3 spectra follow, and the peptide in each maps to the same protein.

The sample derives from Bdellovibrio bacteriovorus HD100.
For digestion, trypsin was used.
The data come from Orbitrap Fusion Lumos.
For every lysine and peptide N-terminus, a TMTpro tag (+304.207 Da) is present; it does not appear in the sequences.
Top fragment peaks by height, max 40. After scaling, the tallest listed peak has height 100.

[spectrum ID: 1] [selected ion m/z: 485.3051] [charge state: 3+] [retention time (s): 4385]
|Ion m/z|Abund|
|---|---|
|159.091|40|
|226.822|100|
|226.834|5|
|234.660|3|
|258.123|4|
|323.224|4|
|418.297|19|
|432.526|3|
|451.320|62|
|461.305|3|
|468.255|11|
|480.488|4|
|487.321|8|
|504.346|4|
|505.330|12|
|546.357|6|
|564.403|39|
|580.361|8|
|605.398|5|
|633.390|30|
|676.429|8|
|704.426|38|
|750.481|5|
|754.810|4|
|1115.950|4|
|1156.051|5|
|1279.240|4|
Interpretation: ISQAWLK
Match confidence: 0.99
Ion assignments: 159.091 is immonium W, 258.123 is int. AW, 418.297 is b1, 451.320 is y1, 487.321 is b2-H2O, 505.330 is b2, 564.403 is y2, 605.398 is a3, 633.390 is b3, 676.429 is a4, 704.426 is b4, 750.481 is y3

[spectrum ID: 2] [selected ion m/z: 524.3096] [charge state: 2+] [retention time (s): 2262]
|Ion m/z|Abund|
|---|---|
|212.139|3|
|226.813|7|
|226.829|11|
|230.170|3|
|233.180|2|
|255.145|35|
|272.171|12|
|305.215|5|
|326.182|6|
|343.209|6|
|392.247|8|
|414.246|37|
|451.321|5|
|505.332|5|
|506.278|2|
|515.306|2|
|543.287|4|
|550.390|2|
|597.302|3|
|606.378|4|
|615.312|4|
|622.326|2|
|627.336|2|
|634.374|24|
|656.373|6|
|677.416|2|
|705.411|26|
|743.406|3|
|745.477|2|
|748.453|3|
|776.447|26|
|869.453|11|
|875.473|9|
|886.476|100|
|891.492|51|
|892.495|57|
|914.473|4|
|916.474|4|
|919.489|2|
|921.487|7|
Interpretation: SLEAAPR
Match confidence: 0.99
Ion assignments: 255.145 is y2-NH3, 272.171 is y2, 305.215 is cleaved tag, 326.182 is y3-NH3, 343.209 is y3, 392.247 is b1, 414.246 is y4, 505.332 is b2, 515.306 is precursor-H2O++, 543.287 is y5, 606.378 is a3, 634.374 is b3, 656.373 is y6, 677.416 is a4, 705.411 is b4, 748.453 is a5, 776.447 is b5

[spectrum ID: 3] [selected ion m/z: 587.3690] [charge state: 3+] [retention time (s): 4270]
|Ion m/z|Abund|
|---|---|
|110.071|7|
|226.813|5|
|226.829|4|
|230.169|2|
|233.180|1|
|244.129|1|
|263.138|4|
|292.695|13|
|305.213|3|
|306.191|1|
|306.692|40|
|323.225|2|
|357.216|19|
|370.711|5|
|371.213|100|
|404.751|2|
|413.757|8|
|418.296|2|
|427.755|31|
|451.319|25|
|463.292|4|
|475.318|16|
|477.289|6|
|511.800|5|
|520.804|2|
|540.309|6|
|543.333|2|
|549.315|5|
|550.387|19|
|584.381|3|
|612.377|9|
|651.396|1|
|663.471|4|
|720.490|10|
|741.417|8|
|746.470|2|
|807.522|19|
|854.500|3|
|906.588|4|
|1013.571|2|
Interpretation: LGHELVSGLVK
Match confidence: 0.99
Ion assignments: 110.071 is immonium H, 244.129 is int. VSG, 305.213 is cleaved tag, 306.692 is b3++, 371.213 is b4++, 418.296 is b1, 427.755 is b5++, 451.319 is y1, 475.318 is b2, 477.289 is b6++, 511.800 is b7-H2O++, 520.804 is b7++, 540.309 is b8-H2O++, 549.315 is b8++, 550.387 is y2, 584.381 is a3, 612.377 is b3, 663.471 is y3, 720.490 is y4, 741.417 is b4, 807.522 is y5, 854.500 is b5, 906.588 is y6

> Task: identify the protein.
tRNA 2-selenouridine synthase (selU, Q6MK43).

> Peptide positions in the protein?
LGHELVSGLVK (67-77), ISQAWLK (107-113), SLEAAPR (271-277).

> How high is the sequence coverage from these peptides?
Together they cover 25 out of 379 residues (7%).